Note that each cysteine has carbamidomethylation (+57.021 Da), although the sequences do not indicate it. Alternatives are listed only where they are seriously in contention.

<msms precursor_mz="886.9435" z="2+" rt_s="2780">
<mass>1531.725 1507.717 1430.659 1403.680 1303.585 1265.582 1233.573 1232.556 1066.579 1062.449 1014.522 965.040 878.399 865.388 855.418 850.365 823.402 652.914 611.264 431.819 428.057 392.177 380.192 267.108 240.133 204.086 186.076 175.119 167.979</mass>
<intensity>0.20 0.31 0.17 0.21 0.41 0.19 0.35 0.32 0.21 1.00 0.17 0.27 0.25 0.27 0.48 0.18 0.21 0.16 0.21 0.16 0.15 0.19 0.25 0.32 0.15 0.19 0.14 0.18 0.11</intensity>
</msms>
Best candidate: LKEVAGLPDDCAVTER - 90%
PTMs: only the fixed ones | Molecular formula: C74H125N21O27S | Matched intensity: 31% | Bond coverage: 6 of 15 | Observed mass: 1771.872 Da | Residues whose order the peaks leave open: L1-K2, E3-V4, G6-L7, P8-D9, D10-E15
Peaks accounted for:
175.119	y1
850.365	y7
1062.449	y9
1232.556	y11
1303.585	y12
1531.725	y14

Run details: Sample origin: Homo sapiens. Proteolytic enzyme: trypsin. The spectra were recorded on Orbitrap Fusion Lumos.